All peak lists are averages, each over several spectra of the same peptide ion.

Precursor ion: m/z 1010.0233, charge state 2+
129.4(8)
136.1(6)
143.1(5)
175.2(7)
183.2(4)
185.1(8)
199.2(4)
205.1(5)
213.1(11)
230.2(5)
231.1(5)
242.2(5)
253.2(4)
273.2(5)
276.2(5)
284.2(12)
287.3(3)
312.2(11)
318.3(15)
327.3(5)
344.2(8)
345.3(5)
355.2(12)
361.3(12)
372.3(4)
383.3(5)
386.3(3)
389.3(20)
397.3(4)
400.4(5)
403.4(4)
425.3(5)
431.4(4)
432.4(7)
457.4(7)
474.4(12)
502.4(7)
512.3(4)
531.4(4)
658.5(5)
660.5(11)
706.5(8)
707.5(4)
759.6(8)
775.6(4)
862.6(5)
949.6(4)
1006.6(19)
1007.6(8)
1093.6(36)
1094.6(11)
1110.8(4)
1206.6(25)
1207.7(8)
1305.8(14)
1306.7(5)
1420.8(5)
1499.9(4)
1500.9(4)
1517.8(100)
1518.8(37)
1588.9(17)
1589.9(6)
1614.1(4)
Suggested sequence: FGILAPDVLSGSSDEVSAVR, probability 99%
PTMs: none
Molecular formula: C88H143N23O31
Monoisotopic mass: 2018.0320 Da
Matched intensity: 65%
Backbone bonds with an ion: 16 of 19
Fragment matches:
y1 175.2
y4 432.4
y5 531.4
y6 660.5
y7 775.6
y8 862.6
y9 949.6
y10 1006.6
y11 1093.6
y12 1206.6
y13 1305.8
y14 1420.8
y15 1517.8
y15 2+ 759.6
y16 1588.9
b2 205.1
b3 318.3
b4 431.4
b5 502.4
y3-H2O 327.3
y15-H2O 1499.9
a4 403.4
a5 474.4
y10 isotope 1007.6
y11 isotope 1094.6
y12 isotope 1207.7
y13 isotope 1306.7
y15-H2O isotope 1500.9
y15 isotope 1518.8
y16 isotope 1589.9

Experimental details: The material is from Zea mays. How were the ions fragmented? By HCD. Fragment masses are of low resolution, good to about 0.5 m/z.